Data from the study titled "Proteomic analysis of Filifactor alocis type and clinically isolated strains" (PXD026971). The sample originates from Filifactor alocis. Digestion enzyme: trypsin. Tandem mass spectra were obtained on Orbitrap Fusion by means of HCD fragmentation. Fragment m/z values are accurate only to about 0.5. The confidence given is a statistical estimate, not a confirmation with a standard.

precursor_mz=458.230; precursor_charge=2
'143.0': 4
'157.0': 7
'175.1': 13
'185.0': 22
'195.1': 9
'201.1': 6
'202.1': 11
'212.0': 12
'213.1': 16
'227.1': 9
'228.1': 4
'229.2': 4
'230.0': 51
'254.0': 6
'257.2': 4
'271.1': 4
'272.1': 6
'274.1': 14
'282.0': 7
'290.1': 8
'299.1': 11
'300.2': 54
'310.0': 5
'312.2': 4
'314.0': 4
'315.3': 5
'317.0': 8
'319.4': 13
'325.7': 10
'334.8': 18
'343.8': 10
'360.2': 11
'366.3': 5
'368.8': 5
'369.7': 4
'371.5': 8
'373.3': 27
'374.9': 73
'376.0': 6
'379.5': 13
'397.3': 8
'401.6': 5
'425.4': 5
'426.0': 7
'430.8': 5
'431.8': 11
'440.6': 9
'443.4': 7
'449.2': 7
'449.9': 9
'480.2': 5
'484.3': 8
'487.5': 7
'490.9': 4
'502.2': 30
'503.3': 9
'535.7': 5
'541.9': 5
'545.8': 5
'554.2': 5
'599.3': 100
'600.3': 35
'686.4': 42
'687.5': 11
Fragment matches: 157.0 (y1-H2O) | 175.1 (y1) | 202.1 (a2) | 212.0 (b2-H2O) | 213.1 (b2-NH3) | 230.0 (b2) | 257.2 (y2-NH3) | 274.1 (y2) | 299.1 (b3-H2O) | 300.2 (y5²⁺) | 317.0 (b3) | 343.8 (y6²⁺) | 373.3 (y3) | 449.2 (precursor-H2O²⁺) | 484.3 (y4-H2O) | 502.2 (y4) | 503.3 (y4 M+1) | 599.3 (y5) | 600.3 (y5 M+1) | 686.4 (y6) | 687.5 (y6 M+1)
Leading candidate: DNSPEVVR [0.99]
Mods: none
Molecular formula: C37H62N12O15
Bond coverage: 6 of 7
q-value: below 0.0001
Protein's organism: Filifactor alocis
Neutral mass: 914.445 Da
Residues whose order the peaks leave open: D1-N2